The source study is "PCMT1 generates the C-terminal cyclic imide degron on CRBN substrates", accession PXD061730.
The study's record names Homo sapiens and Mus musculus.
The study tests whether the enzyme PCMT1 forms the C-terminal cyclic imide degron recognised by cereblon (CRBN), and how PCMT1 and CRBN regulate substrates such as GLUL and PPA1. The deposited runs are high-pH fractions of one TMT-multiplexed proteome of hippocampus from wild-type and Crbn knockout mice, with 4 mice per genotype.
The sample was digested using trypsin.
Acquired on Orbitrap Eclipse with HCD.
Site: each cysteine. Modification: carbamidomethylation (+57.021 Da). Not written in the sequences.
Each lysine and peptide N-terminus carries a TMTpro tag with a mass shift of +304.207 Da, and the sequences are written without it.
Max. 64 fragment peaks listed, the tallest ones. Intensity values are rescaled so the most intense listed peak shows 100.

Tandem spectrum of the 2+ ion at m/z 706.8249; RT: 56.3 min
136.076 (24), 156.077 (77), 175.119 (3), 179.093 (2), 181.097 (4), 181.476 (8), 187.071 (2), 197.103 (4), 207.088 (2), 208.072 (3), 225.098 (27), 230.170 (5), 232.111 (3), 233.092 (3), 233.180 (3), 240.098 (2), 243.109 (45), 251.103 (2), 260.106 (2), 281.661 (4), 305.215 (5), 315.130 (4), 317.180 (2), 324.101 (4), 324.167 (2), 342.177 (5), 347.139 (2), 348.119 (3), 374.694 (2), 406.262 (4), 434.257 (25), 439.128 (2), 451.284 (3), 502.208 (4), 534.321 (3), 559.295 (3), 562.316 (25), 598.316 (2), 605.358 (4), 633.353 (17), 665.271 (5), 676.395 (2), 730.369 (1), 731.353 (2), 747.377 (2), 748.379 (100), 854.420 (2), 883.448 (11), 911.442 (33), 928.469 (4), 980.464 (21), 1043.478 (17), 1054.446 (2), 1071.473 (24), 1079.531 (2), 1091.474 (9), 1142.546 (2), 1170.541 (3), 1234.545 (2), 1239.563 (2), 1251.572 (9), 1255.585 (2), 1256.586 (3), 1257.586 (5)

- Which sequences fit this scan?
  EQADYCVSH - 99%

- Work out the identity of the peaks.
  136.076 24 immonium Y
156.077 77 y1
175.119 3 unknown
179.093 2 unknown
181.097 4 unknown
181.476 8 unknown
187.071 2 internal AD
197.103 4 unknown
207.088 2 unknown
208.072 3 unknown
225.098 27 y2-18
230.170 5 unknown
232.111 3 internal CV-28
233.092 3 unknown
233.180 3 unknown
240.098 2 unknown
243.109 45 y2
251.103 2 unknown
260.106 2 internal CV
281.661 4 unknown
305.215 5 whole tag
315.130 4 internal QAD
317.180 2 unknown
324.101 4 internal YC
324.167 2 y3-18
342.177 5 y3
347.139 2 internal CVS
348.119 3 unknown
374.694 2 unknown
406.262 4 a1
434.257 25 b1
439.128 2 internal DYC
451.284 3 unknown
502.208 4 y4
534.321 3 a2
559.295 3 unknown
562.316 25 b2
598.316 2 unknown
605.358 4 a3
633.353 17 b3
665.271 5 y5
676.395 2 unknown
730.369 1 b4-18
731.353 2 b4-17
747.377 2 unknown
748.379 100 b4
854.420 2 unknown
883.448 11 a5
911.442 33 b5
928.469 4 unknown
980.464 21 unknown
1043.478 17 a6
1054.446 2 b6-17
1071.473 24 b6
1079.531 2 unknown
1091.474 9 unknown
1142.546 2 a7
1170.541 3 b7
1234.545 2 unknown
1239.563 2 b8-18
1251.572 9 unknown
1255.585 2 unknown
1256.586 3 unknown
1257.586 5 unknown

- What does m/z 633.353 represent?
  m/z 633.353 represents b3, namely the first 3 residues (EQA), charge 1+.